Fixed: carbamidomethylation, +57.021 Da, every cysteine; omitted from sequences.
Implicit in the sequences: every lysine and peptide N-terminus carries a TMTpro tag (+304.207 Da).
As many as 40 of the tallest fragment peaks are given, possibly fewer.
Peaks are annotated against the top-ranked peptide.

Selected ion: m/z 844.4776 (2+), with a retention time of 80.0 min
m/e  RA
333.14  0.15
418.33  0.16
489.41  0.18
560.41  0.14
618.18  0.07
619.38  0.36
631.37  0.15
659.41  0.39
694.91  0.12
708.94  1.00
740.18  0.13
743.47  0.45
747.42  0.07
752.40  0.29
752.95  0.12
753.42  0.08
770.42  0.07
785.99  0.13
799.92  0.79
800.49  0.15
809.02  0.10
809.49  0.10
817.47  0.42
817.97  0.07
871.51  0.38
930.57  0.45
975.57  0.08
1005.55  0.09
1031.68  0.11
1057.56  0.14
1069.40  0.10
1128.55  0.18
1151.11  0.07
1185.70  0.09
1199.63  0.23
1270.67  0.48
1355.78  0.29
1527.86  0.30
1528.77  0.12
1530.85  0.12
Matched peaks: {"y3 +GTR": 333.14, "y6 +AVD": 618.18, "y9 +PGV": 871.51, "y10 +W": 1057.56, "y11 +A": 1128.55, "y12 +A": 1199.63, "y13 +A": 1270.67, "b1 +I": 418.33, "b2 +A": 489.41, "b3 +A": 560.41, "b4 +A": 631.37, "b5 +W": 817.47, "b11": 1355.78, "b5-NH3": 800.49}
Leading candidate: IAAAWPGVAVDGTR (confidence 0.99)
PTMs: only the fixed ones; Molecular formula: C70[13C]7H123N19[15N]2O21; Monoisotopic mass: 1686.9378 Da; Precursor error: +1.7 ppm; Share of listed intensity explained: 35%; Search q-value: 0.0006; Source protein: High-affinity leucine-specific transport system, periplasmic binding protein LivK (KY5_7736, A0A291QMN8); Species: Streptomyces formicae; Observed mass: 1686.941 Da; Order not fixed by the main ion series: P6-V8, A9-D11, G12-R14

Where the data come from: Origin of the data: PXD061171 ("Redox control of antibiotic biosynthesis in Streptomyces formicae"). The sample under study is from Streptomyces formicae. The sample: material: whole-cell biomass; medium: SFM agar; time: 5 days growth. Digestion protease: trypsin. Acquired on Orbitrap Eclipse with CID. Low-resolution MS/MS; allow 0.5 m/z on fragment masses.